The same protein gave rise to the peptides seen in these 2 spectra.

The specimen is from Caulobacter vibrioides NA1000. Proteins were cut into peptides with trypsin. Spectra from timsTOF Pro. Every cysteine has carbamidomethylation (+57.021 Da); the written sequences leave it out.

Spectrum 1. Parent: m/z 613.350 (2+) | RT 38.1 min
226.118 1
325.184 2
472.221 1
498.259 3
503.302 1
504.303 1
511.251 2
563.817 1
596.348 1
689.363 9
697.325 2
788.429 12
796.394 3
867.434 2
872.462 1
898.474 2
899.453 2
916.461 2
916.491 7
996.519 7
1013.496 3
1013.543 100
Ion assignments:
y(4)+: 503.30
y(6)+ +GE: 689.36
y(7)+ +V: 788.43
y(8)+ +Q: 916.49
y(9)+ +P: 1013.54
y(10)++ +I: 563.82
y(8)-H2O+: 898.47
y(9)-NH3+: 996.52
internal-PQ: 226.12
internal-VGEW: 472.22
internal-PQVGE: 511.25
Call: VIPQVGEWVAK
Est. probability: 0.99

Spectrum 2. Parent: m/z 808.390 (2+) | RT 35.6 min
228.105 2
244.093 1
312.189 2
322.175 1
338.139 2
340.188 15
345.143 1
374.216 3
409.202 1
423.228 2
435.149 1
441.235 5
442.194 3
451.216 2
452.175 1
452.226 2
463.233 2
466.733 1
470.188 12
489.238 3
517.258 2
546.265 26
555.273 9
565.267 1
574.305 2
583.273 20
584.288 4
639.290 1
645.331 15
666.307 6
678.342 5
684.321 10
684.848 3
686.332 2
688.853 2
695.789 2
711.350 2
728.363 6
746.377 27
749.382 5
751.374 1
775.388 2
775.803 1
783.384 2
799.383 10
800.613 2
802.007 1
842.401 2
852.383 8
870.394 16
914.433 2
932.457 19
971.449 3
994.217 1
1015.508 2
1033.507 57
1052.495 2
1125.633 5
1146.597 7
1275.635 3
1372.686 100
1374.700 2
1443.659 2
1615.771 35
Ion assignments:
y(3)+ +AQR: 374.22
y(4)+ +D: 489.24
y(5)+ +G: 546.27
y(6)+ +V: 645.33
y(7)+ +T: 746.38
y(8)+ +W: 932.46
y(8)++: 466.73
y(9)+ +T: 1033.51
y(9)++: 517.26
y(10)+ +I: 1146.60
y(11)+ +E: 1275.64
y(12)+ +P: 1372.69
y(13)++ +E: 751.37
b(3)+ +GGE: 244.09
b(5)+ +PE: 470.19
b(6)+ +I: 583.27
b(7)+ +T: 684.32
b(8)+ +W: 870.39
b(9)+ +T: 971.45
y(7)-H2O+: 728.36
b(5)-H2O+: 452.18
b(6)-H2O+: 565.27
b(7)-H2O+: 666.31
b(8)-H2O+: 852.38
b(10)-H2O+: 1052.50
a(5)+: 442.19
a(8)+: 842.40
parent-H2O++: 799.38
parent+: 1615.77
internal-PEI-H2O: 322.18
internal-PEI: 340.19
internal-PEIT: 441.24
Call: GGEPEITWTVGDAQR
Est. probability: 0.99

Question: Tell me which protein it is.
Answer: Ubiquinone/menaquinone biosynthesis C-methyltransferase UbiE (ubiE, B8GVY5).

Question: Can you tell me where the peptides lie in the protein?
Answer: GGEPEITWTVGDAQR (113-127), VIPQVGEWVAK (191-201).

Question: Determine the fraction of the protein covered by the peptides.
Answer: Together they cover 26 out of 252 residues (10%).